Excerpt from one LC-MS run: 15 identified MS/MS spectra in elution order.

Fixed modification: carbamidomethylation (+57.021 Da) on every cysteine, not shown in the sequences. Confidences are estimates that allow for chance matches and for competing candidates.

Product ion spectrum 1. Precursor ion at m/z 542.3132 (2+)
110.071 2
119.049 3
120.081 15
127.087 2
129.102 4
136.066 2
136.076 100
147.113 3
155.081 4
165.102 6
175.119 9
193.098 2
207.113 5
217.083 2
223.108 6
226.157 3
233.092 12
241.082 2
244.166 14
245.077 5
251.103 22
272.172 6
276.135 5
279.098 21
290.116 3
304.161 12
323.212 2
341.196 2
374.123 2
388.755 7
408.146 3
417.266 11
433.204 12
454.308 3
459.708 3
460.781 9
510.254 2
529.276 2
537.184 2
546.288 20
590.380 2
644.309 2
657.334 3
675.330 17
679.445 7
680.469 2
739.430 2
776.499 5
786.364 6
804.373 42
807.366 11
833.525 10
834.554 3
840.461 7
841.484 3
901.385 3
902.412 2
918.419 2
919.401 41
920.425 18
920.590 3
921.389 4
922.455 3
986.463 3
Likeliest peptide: YSGPPKPLPK
Match confidence: confident
Alternative assignments: none
Ions assigned:
  129.102 y1-H2O
  136.076 imm(Y)
  147.113 y1
  223.108 a2
  226.157 y2-H2O
  233.092 b2-H2O
  244.166 y2
  251.103 b2
  290.116 b3-H2O
  388.755 y7^2
  417.266 y8^2
  454.308 y4
  460.781 y9^2
  679.445 y6
  776.499 y7
  833.525 y8
  840.461 b8
Looks chimeric with: YDEELEER (2+), giving y1 175.119, b2 279.098, y2 304.161, y3 433.204, b4 537.184, y4 546.288, y5 675.330, y6 804.373, y7 919.401

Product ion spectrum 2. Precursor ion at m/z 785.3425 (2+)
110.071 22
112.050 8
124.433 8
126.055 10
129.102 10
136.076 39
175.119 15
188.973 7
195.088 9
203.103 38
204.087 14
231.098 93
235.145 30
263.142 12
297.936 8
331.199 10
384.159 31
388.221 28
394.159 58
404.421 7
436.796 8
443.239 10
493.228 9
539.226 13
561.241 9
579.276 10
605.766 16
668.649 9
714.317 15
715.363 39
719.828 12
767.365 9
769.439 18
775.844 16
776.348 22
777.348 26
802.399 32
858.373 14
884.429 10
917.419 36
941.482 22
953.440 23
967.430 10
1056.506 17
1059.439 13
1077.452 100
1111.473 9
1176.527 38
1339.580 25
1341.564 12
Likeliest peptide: TEYVCDSPTEGPSK
Match confidence: confident
Alternative assignments: none
Ions assigned:
  129.102 y1-H2O
  136.076 imm(Y)
  203.103 a2
  231.098 b2
  235.145 int YV-CO
  263.142 int YV
  331.199 y3
  388.221 y4
  394.159 b3
  493.228 b4
  539.226 y10^2
  715.363 y7
  776.348 precursor-H2O^2
  802.399 y8
  917.419 y9
  1059.439 y10-H2O
  1077.452 y10
  1176.527 y11
  1339.580 y12

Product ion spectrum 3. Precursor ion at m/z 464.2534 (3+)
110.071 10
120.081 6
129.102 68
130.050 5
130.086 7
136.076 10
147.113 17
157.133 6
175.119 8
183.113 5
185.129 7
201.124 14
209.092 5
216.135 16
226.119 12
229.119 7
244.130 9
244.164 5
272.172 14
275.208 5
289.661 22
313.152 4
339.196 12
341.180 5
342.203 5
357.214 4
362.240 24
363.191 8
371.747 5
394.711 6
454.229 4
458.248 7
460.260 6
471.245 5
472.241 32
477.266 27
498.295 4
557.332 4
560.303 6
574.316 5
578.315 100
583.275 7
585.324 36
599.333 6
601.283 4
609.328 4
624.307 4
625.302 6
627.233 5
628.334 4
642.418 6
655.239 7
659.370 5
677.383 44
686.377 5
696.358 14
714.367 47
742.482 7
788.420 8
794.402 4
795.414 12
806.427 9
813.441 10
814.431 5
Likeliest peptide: DKLDLEVTDSKK
Match confidence: confident
Alternative assignments: none
Ions assigned:
  129.102 y1-H2O
  130.086 y1-NH3
  147.113 y1
  183.113 int VT-H2O
  201.124 int VT
  216.135 a2
  226.119 b2-H2O
  229.119 int LD
  244.130 b2
  275.208 y2
  289.661 y5^2
  339.196 y6^2
  342.203 int LDL
  357.214 b3
  362.240 y3
  394.711 y7-H2O^2
  454.229 b4-H2O
  458.248 precursor-H2O^3
  460.260 y8^2
  471.245 int LDLE
  472.241 b4
  477.266 y4
  557.332 a5
  560.303 y5-H2O
  574.316 y10^2
  578.315 y5
  585.324 b5
  659.370 y6-H2O
  677.383 y6
  686.377 a6
  696.358 b6-H2O
  714.367 b6
  788.420 y7-H2O
  806.427 y7
  813.441 b7

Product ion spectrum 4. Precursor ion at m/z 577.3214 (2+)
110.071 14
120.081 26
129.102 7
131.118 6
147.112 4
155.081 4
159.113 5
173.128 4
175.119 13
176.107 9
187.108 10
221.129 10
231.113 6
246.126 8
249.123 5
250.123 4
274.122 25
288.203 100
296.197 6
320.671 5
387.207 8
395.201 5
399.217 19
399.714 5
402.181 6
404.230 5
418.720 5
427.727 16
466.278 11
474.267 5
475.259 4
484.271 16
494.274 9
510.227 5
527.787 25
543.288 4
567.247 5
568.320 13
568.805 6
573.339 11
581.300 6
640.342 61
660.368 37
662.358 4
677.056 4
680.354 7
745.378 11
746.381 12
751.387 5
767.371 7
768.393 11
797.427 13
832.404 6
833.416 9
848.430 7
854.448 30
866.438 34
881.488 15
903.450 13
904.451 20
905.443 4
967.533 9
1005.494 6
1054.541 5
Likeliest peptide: VSLGHSVADLR
Match confidence: confident
Alternative assignments: none
Ions assigned:
  110.071 imm(H)
  159.113 a2
  175.119 y1
  187.108 b2
  288.203 y2
  399.217 y7^2
  418.720 y8-H2O^2
  427.727 y8^2
  466.278 a5
  474.267 y4
  484.271 y9^2
  494.274 b5
  527.787 y10^2
  568.320 precursor-H2O^2
  568.805 precursor-NH3^2
  573.339 y5
  581.300 b6
  660.368 y6
  662.358 b7-H2O
  797.427 y7
  848.430 b9-H2O
  854.448 y8
  866.438 b9
  967.533 y9
Looks chimeric with: ICLQPPPSSR (2+), giving b2 274.122, b3 387.207, y5 543.288, y6 640.342, y8 881.488

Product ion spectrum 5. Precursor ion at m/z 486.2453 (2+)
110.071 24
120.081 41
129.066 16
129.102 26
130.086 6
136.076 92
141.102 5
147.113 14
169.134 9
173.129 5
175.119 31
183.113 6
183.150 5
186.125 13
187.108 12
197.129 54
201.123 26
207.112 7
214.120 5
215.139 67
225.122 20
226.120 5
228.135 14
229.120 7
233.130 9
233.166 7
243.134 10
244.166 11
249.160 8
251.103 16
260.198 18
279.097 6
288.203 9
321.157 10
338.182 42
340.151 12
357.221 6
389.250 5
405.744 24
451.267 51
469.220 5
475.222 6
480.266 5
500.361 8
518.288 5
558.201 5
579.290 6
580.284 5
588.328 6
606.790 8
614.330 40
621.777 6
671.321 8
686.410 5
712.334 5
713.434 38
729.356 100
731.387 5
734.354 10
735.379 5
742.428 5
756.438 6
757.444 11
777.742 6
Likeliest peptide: EIDYIYR
Match confidence: confident
Alternative assignments: none
Ions assigned:
  136.076 imm(Y)
  175.119 y1
  201.123 int ID-CO
  215.139 a2
  225.122 b2-H2O
  229.120 int ID
  243.134 b2
  251.103 int DY-CO
  279.097 int DY
  321.157 y2-NH3
  338.182 y2
  340.151 b3-H2O
  451.267 y3
  614.330 y4
  712.334 y5-NH3
  729.356 y5

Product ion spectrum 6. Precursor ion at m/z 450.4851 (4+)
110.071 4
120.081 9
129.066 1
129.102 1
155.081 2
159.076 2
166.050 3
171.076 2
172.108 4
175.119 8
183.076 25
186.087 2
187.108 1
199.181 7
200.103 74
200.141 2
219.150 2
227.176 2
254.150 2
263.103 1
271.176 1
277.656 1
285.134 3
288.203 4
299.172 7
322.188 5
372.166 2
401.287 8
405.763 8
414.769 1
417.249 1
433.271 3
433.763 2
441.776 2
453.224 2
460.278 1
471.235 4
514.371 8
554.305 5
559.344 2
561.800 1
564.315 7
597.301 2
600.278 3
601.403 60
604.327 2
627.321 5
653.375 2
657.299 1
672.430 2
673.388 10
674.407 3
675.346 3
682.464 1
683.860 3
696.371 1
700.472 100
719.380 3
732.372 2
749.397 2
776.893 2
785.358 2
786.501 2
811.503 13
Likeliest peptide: VFDAIMNFRKEETAK
Match confidence: probable
Alternative assignments: none
Ions assigned:
  120.081 imm(F)
  129.102 y1-H2O
  200.141 y2-H2O
  219.150 a2
  561.800 y9^2
  627.321 y10^2
  675.346 y11-NH3^2
  683.860 y11^2
  719.380 y12^2
  776.893 y13^2
Looks chimeric with: HFSVEGQLEFR (3+), giving y1 175.119, b2 285.134, y2 322.188, b3 372.166, b4 471.235, y4 564.315, b5 600.278, b6 657.299, y6 749.397, b7 785.358

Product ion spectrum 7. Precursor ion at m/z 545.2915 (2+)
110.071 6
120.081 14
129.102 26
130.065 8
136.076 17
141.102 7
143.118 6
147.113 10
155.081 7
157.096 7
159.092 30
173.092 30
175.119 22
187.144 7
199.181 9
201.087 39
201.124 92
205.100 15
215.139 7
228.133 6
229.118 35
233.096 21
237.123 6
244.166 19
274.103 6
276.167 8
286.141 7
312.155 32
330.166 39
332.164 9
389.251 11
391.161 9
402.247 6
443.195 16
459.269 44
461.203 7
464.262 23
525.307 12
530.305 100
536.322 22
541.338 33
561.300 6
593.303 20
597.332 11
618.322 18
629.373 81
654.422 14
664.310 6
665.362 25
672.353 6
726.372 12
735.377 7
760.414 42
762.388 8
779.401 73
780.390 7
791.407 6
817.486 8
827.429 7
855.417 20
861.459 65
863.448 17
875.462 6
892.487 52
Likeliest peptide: DITMVAGGLGR
Match confidence: confident
Alternative assignments: none
Ions assigned:
  175.119 y1
  187.144 int IT-CO
  201.124 a2
  205.100 int TM-CO
  215.139 int IT
  228.133 int VAG
  229.118 b2
  233.096 int TM
  312.155 b3-H2O
  330.166 b3
  332.164 int TMV
  402.247 y4
  443.195 b4-H2O
  459.269 y5
  461.203 b4
  530.305 y6
  629.373 y7
  760.414 y8
  861.459 y9
Looks chimeric with: RLPTEEEWEFAAR (3+), giving y4 464.262, y5 593.303, b5 597.332, b7 855.417

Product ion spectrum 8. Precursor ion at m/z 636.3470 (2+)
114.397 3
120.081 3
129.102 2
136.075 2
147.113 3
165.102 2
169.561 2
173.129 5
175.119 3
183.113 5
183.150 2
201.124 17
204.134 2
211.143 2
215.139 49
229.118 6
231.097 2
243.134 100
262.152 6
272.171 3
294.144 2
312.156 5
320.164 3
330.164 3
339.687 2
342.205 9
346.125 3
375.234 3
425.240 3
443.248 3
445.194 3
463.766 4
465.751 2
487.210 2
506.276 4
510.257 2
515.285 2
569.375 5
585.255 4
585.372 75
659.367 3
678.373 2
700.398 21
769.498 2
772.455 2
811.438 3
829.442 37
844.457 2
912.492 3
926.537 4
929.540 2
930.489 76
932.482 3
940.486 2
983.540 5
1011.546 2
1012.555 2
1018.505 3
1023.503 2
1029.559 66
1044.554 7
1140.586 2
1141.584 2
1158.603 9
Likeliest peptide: LEVTEDPLLSR
Match confidence: confident
Alternative assignments: none
Ions assigned:
  173.129 int VT-CO
  175.119 y1
  183.113 int VT-H2O
  183.150 int PL-CO
  201.124 int VT
  211.143 int PL
  215.139 a2
  229.118 int EV
  231.097 int TE
  243.134 b2
  262.152 y2
  312.156 int EVT-H2O
  330.164 int EVT
  342.205 b3
  346.125 int TED
  375.234 y3
  425.240 b4-H2O
  443.248 b4
  445.194 int VTED
  465.751 y8^2
  506.276 y9-H2O^2
  515.285 y9^2
  585.372 y5
  700.398 y6
  811.438 y7-H2O
  829.442 y7
  912.492 y8-H2O
  930.489 y8
  1011.546 y9-H2O
  1012.555 y9-H2O+i
  1029.559 y9
  1140.586 y10-H2O
  1141.584 y10-NH3
  1158.603 y10

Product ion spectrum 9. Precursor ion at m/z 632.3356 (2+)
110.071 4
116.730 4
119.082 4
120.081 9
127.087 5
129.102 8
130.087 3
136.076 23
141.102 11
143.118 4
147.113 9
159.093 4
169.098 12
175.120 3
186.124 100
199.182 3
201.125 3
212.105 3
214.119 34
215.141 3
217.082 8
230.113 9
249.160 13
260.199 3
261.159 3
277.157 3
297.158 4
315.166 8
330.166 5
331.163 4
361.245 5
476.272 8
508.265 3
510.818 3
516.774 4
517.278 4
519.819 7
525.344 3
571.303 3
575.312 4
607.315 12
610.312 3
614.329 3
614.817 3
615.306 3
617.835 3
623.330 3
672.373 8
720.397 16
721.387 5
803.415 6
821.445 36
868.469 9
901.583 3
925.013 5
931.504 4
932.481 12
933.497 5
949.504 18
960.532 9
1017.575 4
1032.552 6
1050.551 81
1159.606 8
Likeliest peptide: NVTQTLMDTLK
Match confidence: confident
Alternative assignments: none
Ions assigned:
  129.102 y1-H2O
  130.087 y1-NH3
  147.113 y1
  186.124 a2
  201.125 int VT
  212.105 int TQ-H2O
  214.119 b2
  215.141 int TL
  217.082 int DT
  230.113 int TQ
  260.199 y2
  297.158 b3-H2O
  315.166 b3
  330.166 int DTL
  331.163 int TQT
  361.245 y3
  476.272 y4
  516.774 y9-H2O^2
  517.278 y9-H2O^2+i
  575.312 y10^2
  607.315 y5
  623.330 precursor-H2O^2
  720.397 y6
  821.445 y7
  932.481 y8-NH3
  949.504 y8
  1050.551 y9

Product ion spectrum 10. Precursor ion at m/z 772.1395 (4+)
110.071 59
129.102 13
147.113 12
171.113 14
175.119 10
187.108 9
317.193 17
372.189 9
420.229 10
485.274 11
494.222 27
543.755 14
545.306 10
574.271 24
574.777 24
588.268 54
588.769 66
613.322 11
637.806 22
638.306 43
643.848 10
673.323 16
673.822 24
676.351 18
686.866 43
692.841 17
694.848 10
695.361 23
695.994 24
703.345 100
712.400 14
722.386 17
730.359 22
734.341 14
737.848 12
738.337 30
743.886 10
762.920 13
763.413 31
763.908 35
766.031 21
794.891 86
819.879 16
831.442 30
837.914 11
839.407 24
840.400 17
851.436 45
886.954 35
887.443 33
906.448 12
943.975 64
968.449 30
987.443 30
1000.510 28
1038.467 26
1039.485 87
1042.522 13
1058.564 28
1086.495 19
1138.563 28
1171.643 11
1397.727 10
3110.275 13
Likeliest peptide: VSGDKNEEQVLNAIEAYTEHRPEITSR
Match confidence: probable
Alternative assignments: none
Ions assigned:
  110.071 imm(H)
  175.119 y1
  187.108 b2
  372.189 int KNE
  494.222 b9^2
  543.755 b10^2
  613.322 y10^2
  692.841 b13^2
  694.848 y11^2
  730.359 y12^2
  794.891 y13^2
  840.400 b16-H2O^2
  851.436 y14^2
  886.954 y15^2
  943.975 y16^2
  987.443 b9
  1000.510 y17^2
  1086.495 b10

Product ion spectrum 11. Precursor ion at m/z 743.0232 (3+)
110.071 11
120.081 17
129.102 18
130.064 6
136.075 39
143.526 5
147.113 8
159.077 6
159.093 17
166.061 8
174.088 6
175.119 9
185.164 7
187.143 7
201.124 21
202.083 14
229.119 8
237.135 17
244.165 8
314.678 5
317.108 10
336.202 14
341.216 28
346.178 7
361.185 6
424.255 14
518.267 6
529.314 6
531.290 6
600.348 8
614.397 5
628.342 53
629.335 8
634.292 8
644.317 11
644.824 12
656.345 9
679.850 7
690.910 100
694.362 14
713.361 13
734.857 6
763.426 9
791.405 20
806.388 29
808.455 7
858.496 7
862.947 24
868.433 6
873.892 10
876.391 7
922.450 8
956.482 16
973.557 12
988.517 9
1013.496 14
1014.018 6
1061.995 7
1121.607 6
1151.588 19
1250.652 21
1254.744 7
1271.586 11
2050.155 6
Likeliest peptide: NSDWIWDWSSRPENIPPK
Match confidence: probable
Alternative assignments: none
Ions assigned:
  129.102 y1-H2O
  147.113 y1
  159.093 imm(W)
  174.088 a2
  202.083 b2
  244.165 y2
  317.108 b3
  341.216 y3
  713.361 y12^2
  806.388 y13^2
  862.947 y14^2
  1013.496 y16^2

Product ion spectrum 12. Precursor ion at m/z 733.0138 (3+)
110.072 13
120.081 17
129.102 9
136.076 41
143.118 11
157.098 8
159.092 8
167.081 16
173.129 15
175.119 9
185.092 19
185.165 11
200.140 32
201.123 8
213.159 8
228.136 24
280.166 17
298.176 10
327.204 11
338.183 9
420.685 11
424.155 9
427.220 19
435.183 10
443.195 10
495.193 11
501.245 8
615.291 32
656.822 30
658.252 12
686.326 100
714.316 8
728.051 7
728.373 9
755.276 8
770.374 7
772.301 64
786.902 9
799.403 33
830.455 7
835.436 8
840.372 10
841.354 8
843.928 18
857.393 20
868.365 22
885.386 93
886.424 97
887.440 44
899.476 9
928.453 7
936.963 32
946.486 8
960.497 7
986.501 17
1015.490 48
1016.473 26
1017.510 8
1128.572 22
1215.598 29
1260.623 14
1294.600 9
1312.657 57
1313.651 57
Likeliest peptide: GNHDAYNIPSLESIANYYR
Match confidence: confident
Alternative assignments: none
Ions assigned:
  110.072 imm(H)
  136.076 imm(Y)
  157.098 int PS-CO
  167.081 int PS-H2O
  173.129 int SL-CO
  175.119 y1
  185.092 int PS
  200.140 int NI-CO
  201.123 int SL
  228.136 int NI
  280.166 int IPS-H2O
  298.176 int IPS
  338.183 y2
  424.155 b4
  427.220 int PSLE
  443.195 b8^2
  495.193 b5
  501.245 y3
  615.291 y4
  656.822 y11^2
  658.252 b6
  686.326 y5
  755.276 b7-NH3
  772.301 b7
  799.403 y6
  840.372 b16-NH3^2
  857.393 a8
  868.365 b8-NH3
  885.386 b8
  886.424 y7
  887.440 y15^2
  1015.490 y8
  1128.572 y9
  1215.598 y10
  1312.657 y11
  1313.651 y11+i

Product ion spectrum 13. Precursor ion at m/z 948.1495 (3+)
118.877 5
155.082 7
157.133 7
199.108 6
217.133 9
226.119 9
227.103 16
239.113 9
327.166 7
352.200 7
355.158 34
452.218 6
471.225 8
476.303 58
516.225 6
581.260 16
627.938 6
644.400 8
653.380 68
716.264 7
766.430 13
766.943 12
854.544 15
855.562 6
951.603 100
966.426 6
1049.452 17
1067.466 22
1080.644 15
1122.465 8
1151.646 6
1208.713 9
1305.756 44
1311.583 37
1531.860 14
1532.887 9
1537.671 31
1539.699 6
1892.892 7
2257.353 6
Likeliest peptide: THLPDDEGTTPFPEPGAEPPLTVGLVR
Match confidence: probable
Alternative assignments: none
Ions assigned:
  155.082 int PG
  199.108 int TP
  226.119 int PGA
  227.103 int PE
  239.113 b2
  352.200 b3
  452.218 int PEPGA
  471.225 int PFPE
  476.303 y9^2
  581.260 int PEPGAE
  644.400 y6
  653.380 y13^2
  766.430 y15^2
  854.544 y8
  951.603 y9
  966.426 b9
  1049.452 b10-H2O
  1067.466 b10
  1080.644 y10
  1208.713 y12
  1305.756 y13
  1311.583 b12
  1531.860 y15
  1537.671 b14

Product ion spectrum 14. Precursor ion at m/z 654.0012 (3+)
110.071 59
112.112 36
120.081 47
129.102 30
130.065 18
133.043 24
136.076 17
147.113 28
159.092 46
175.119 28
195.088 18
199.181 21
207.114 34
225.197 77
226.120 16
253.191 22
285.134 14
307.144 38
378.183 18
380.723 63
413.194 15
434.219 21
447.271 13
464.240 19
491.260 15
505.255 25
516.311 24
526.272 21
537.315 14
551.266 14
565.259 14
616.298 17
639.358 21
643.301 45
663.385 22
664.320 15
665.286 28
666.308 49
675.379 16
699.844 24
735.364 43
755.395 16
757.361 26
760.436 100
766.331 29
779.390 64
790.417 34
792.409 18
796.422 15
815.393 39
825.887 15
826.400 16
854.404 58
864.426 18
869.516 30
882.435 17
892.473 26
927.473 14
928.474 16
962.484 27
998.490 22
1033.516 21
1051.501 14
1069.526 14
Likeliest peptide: VSEHTQLSWILTCMVR
Match confidence: probable
Alternative assignments: none
Ions assigned:
  110.071 imm(H)
  133.043 imm(C(cam))
  159.092 imm(W)
  175.119 y1
  565.259 y4
  665.286 b6-NH3
  666.308 y5
  779.390 y6
  864.426 b8-H2O
  882.435 b8
  892.473 y7

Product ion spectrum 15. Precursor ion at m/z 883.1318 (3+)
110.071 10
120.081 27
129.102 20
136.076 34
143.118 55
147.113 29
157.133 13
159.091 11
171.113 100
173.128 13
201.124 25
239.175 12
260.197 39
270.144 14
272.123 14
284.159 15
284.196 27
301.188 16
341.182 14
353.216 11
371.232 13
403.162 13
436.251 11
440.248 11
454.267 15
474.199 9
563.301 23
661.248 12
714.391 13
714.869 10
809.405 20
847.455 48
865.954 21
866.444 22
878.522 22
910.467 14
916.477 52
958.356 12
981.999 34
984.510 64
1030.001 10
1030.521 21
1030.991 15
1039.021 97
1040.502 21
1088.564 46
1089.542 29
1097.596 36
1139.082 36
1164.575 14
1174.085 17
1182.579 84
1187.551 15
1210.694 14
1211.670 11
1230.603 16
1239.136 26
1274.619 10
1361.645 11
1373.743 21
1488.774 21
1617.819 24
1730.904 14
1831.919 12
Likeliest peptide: VAISTVNMTLEDYLLHGNITSDLK
Match confidence: confident
Alternative assignments: none
Ions assigned:
  110.071 imm(H)
  129.102 y1-H2O
  136.076 imm(Y)
  143.118 a2
  147.113 y1
  171.113 b2
  173.128 int IS-CO
  201.124 int IS
  260.197 y2
  284.196 b3
  353.216 b4-H2O
  371.232 b4
  454.267 b5-H2O
  563.301 y5
  809.405 y14^2
  847.455 y8
  865.954 y15^2
  916.477 y16^2
  981.999 y17^2
  984.510 y9
  1030.001 y18-H2O^2
  1030.521 y18-NH3^2
  1039.021 y18^2
  1088.564 y19^2
  1097.596 y10
  1139.082 y20^2
  1174.085 y21-NH3^2
  1182.579 y21^2
  1210.694 y11
  1230.603 y22-NH3^2
  1239.136 y22^2
  1274.619 b12
  1373.743 y12
  1488.774 y13
  1617.819 y14
  1730.904 y15
  1831.919 y16

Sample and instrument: Sampled organism(s): Mus musculus. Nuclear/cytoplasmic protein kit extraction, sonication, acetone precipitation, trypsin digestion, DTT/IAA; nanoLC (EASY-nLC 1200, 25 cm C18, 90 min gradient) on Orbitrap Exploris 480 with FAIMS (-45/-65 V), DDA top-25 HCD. Conditions of this sample: material: primary myoblasts; genotype: floxed control (Tnf flox); time: 2 days differentiation; extract: cytoplasmic protein fraction. Digestion of the proteins employed trypsin. How were the spectra acquired? On Orbitrap Exploris 480, using HCD.